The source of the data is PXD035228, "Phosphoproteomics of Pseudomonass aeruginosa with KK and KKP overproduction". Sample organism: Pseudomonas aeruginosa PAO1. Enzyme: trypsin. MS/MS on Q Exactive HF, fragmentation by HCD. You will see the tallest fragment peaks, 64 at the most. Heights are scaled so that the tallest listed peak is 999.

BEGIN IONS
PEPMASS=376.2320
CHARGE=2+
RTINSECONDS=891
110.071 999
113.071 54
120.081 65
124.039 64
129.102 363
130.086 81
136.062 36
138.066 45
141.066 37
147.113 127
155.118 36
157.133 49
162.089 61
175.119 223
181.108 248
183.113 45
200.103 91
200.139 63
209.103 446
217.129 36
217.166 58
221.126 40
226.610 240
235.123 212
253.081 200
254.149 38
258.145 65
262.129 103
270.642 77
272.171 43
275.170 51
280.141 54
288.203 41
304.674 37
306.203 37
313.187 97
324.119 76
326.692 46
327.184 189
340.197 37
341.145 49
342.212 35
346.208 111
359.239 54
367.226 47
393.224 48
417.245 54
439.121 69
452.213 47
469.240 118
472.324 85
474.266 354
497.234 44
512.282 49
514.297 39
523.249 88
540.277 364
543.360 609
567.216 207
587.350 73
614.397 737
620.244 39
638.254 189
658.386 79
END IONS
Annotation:
mz,ion
175.12,y1 +R
359.24,y3 +IA
472.32,y4 +I
543.36,y5 +A
614.40,y6 +A
209.10,b2 +HA
280.14,b3 +A
393.22,b4 +I
342.21,y3-17
262.13,b3-18
181.11,a2
367.23,precursor-18(2+)
110.07,H immonium
Matches:
1. HAAIIAR: good
Chemical formula: C33H58N12O8
Explained intensity: 43%
Protein: Phosphoenolpyruvate synthase (ppsA, Q02KR1)
Position in protein: 418-424
Precursor neutral mass: 750.449 Da